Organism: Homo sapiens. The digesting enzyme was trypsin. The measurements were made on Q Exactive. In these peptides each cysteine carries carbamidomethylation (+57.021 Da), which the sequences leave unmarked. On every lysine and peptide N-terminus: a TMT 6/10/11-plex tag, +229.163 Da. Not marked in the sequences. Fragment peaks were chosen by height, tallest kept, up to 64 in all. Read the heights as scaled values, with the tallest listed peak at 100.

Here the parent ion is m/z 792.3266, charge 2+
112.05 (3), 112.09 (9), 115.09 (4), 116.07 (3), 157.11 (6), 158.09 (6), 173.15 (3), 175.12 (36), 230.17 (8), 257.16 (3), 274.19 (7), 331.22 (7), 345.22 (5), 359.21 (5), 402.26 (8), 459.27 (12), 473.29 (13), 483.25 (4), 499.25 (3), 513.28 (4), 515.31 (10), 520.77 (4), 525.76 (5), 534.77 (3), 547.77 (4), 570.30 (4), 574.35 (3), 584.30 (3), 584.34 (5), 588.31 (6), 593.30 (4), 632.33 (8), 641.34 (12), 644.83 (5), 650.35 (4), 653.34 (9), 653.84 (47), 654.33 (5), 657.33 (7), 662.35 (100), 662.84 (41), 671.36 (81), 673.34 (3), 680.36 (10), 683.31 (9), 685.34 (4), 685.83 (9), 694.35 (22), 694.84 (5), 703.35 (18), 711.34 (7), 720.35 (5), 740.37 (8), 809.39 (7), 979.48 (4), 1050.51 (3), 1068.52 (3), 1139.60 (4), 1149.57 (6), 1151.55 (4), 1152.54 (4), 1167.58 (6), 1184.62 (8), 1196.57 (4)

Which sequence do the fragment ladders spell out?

Precursor neutral mass is 1582.639 Da (m/z 792.3266, charge state 2+).

Beginning at water plus a proton (19.018), read the y ions from the C-terminus:
y1 175.12: +156.10 = R
y2 274.19: +99.07 = V
y3 345.22: +71.03 = A
y4 459.27: +114.05 = N
y5 588.31: +129.04 = E
Taking the last y ion from MH+ leaves 995.34 = a stretch that the mass alone does not identify

We read the b series from the N-terminus, starting from a proton (1.007):
b1 359.21: +358.20 = E with the terminal +229.16
b2 515.31: +156.10 = R

Across the two ladders, b 515.31 to the complement of y 588.31: 481.03 = a stretch that the mass alone does not identify

Sequence with mass gaps: ER[gap 481.03]ENAVR.

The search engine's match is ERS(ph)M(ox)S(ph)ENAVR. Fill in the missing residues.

Gap 481.03 -> S(ph)M(ox)S(ph) (481.032)
The whole peptide comes to 1582.641 Da, against 1582.639 measured.

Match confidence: 99%
Explained peaks: 112.09 = immonium R-NH3; 157.11 = y(1)-H2O; 158.09 = y(1)-NH3; 175.12 = y(1); 230.17 = tag ion; 257.16 = y(2)-NH3; 274.19 = y(2); 331.22 = a(1); 345.22 = y(3); 359.21 = b(1); 459.27 = y(4); 515.31 = b(2); 570.30 = y(5)-H2O; 584.34 = b(3)-H3PO4; 588.31 = y(5); 657.33 = y(6)-H3PO4